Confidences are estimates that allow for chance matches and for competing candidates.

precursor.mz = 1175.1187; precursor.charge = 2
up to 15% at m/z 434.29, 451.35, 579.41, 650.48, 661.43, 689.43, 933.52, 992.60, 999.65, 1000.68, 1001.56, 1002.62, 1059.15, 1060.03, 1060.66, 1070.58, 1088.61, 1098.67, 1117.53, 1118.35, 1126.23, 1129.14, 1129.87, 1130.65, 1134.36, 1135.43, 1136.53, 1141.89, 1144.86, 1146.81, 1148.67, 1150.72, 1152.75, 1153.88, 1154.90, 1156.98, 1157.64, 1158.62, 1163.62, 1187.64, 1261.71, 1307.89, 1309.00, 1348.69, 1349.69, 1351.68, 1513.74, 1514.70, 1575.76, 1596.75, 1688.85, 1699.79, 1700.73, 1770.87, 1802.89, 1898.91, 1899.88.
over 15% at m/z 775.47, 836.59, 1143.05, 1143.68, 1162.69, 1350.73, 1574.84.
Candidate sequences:
- (tmtpro)-EINNPESVYYWAQK(tmtpro), secure
Mods: a TMTpro tag on the N-terminus and a TMTpro tag on K14
Molecular formula: C96[13C]14H163N21[15N]4O31
Calculated mass: 2348.2298 Da
Error: -3.0 ppm
Ions assigned:
y1 451.35
y2 579.41
y3 650.48
b3 661.43
b4 775.47
y4 836.59
y5 999.65
y5 13C 1000.68
b6 1001.56
b6 13C 1002.62
a7 1060.66
b7-18 1070.58
b7 1088.61
y6 1162.69
y6 13C 1163.62
b8 1187.64
y7 1261.71
y8 1348.69
y8 13C 1349.69
b9 1350.73
b9 13C 1351.68
b10 1513.74
b10 13C 1514.70
y10 1574.84
y10 13C 1575.76
y11 1688.85
b11 1699.79
b11 13C 1700.73
b12 1770.87
y12 1802.89

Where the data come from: Sample: Homo sapiens. Recorded for this sample: strain: HEK293T; material: cultured cells; extract: AHA-labelled newly synthesized proteins, streptavidin enrichment. The proteins underwent trypsin digestion. Instrument: Orbitrap Fusion Lumos (fragmentation by CID). Fragments were measured at unit resolution, so match them within 0.5 m/z.